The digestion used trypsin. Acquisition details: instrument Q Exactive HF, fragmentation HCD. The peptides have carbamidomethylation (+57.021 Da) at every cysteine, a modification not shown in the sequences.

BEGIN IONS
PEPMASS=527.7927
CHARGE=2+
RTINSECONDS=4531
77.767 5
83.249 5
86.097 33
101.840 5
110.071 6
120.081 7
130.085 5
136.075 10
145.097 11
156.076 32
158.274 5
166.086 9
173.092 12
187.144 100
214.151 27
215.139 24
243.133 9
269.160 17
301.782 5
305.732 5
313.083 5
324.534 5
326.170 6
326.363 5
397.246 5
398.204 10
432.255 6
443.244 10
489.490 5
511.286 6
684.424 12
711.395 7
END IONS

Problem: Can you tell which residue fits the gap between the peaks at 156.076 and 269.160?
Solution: The two peaks differ by 113.084; this matches leucine or isoleucine (L/I), residue mass 113.084.

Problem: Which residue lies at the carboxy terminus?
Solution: It is histidine (H).

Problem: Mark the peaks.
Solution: y1 +H (156.076), y2 +L (269.160), y3 +E (398.204), y4 +I (511.286), y6 +SL (711.395), b2 +TL (215.139), b3-H2O (326.170), a2 (187.144), internal LE (243.133), L/I immonium (86.097), H immonium (110.071)

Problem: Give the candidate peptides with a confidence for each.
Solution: TLESLIELH 0.99

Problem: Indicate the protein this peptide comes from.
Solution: Tubby-related protein 1 (Tulp1, Q9Z273, Mus musculus), residues 455 to 463; it is shared, with other genes numbering 1.

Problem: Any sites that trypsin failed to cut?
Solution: None present.